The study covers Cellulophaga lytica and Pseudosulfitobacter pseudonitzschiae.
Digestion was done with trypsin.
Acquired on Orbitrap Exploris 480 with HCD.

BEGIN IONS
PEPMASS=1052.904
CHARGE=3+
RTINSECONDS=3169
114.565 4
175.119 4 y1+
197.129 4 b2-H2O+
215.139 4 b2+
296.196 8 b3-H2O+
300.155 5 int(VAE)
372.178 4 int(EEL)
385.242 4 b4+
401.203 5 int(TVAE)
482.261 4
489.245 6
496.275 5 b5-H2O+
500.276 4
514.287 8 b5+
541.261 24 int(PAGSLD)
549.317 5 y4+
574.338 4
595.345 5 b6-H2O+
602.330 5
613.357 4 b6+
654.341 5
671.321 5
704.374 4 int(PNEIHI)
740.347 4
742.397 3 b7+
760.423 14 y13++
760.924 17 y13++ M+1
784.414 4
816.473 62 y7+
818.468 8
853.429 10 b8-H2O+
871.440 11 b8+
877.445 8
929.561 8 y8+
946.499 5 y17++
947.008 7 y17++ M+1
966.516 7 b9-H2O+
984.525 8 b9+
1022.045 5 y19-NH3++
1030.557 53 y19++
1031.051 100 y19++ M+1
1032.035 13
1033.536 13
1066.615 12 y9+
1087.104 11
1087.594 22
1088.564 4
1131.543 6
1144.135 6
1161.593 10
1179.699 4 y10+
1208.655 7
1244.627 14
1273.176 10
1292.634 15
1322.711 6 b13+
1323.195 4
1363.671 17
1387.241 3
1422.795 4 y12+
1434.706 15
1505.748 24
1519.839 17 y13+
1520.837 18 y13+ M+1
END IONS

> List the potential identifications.
ITVAEVEELLPAGSLDPNEIHIPGIFVQR, 99%

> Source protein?
3-oxoacid CoA-transferase, A subunit (Celly_1412, F0RHX5, Cellulophaga lytica), residues 185 to 213.

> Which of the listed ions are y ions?
y1, y4, y7, y8, y9, y10, y12, y13, y17 and y19.

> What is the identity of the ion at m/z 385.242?
m/z 385.242 is b4+: the first 4 residues (ITVA), charge 1+.